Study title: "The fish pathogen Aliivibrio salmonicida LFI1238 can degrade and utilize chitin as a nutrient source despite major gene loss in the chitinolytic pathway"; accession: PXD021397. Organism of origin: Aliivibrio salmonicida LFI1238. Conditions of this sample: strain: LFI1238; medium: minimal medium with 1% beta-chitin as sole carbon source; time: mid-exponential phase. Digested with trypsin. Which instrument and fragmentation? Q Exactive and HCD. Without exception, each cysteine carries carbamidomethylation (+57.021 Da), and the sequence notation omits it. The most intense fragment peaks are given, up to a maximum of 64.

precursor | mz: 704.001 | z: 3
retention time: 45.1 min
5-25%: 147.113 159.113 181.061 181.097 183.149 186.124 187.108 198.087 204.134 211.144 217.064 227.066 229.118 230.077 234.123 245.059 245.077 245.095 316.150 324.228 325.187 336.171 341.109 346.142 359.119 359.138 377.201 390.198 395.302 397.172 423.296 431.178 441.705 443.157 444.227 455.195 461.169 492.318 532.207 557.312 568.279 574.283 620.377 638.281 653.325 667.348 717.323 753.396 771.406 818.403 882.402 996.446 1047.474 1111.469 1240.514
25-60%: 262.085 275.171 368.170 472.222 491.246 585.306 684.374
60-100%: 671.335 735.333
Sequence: M[+15.9949]NPLLVSVEDNFPM[+15.9949]TDAGK (99%)
Calculated monoisotopic mass: 2108.9758 Da | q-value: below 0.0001 | Protein match: Putative outer membrane protein (VSAL_I0165, B6EPC2) | Residues: 86-104 | Protein's organism: Aliivibrio salmonicida | Precursor neutral mass: 2108.981 Da | Order not shown by the fragments: M1-N2
Annotated peaks:
147.113 y1
204.134 y2
275.171 y3
390.198 y4
491.246 y5
638.281 y6
735.333 y7
368.170 y7^2
882.402 y8
441.705 y8^2
996.446 y9
1111.469 y10
1240.514 y11
262.085 b2
359.138 b3
472.222 b4
585.306 b5
684.374 b6
771.406 b7
186.124 y2-H2O
187.108 y2-NH3
574.283 y6-CH4SO
671.335 y7-CH4SO
717.323 y7-H2O
336.171 y7-CH4SO^2
818.403 y8-CH4SO
1047.474 y10-CH4SO
198.087 b2-CH4SO
245.059 b2-NH3
455.195 b4-NH3
568.279 b5-NH3
620.377 b6-CH4SO
667.348 b6-NH3
753.396 b7-H2O
444.227 a4
557.312 a5
183.149 internal PL-CO
211.144 internal PL
227.066 internal ED-H2O
229.118 internal VE
230.077 internal DN
245.077 internal ED
245.095 internal PM[+15.9949]
316.150 internal SVE
324.228 internal PLL
325.187 internal NPL
341.109 internal EDN-H2O
346.142 internal PM[+15.9949]T
359.119 internal EDN
423.296 internal PLLV
431.178 internal SVED
461.169 internal PM[+15.9949]TD
532.207 internal PM[+15.9949]TDA